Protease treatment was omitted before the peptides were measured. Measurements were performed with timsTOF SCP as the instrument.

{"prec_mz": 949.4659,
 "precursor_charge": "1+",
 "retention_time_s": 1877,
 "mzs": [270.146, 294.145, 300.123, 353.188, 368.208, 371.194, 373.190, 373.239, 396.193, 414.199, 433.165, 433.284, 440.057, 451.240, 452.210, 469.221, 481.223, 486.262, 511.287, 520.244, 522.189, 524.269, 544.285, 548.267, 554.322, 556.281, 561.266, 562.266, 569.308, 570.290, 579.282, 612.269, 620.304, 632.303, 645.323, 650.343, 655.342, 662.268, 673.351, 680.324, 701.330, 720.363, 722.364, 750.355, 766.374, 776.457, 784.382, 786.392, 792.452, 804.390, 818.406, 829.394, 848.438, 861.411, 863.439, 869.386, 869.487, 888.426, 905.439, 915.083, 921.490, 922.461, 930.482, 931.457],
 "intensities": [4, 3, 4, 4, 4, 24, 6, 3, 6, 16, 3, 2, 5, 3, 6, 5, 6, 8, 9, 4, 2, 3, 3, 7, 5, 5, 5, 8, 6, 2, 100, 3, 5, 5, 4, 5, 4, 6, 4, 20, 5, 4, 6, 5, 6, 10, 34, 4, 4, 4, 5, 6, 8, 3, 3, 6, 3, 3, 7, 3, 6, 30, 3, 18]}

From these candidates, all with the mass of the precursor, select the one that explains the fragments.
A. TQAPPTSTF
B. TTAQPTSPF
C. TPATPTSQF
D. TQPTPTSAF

Final answer: C, TPATPTSQF.

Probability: 0.99
Annotated peaks: 270.146 = b3; 294.145 = y2; 353.188 = b4-H2O; 371.194 = b4; 414.199 = int. PTSQ; 561.266 = y5-H2O; 562.266 = y5-NH3; 569.308 = b6; 579.282 = y5; 680.324 = y6; 766.374 = b8-H2O; 784.382 = b8; 848.438 = y8; 931.457 = precursor-H2O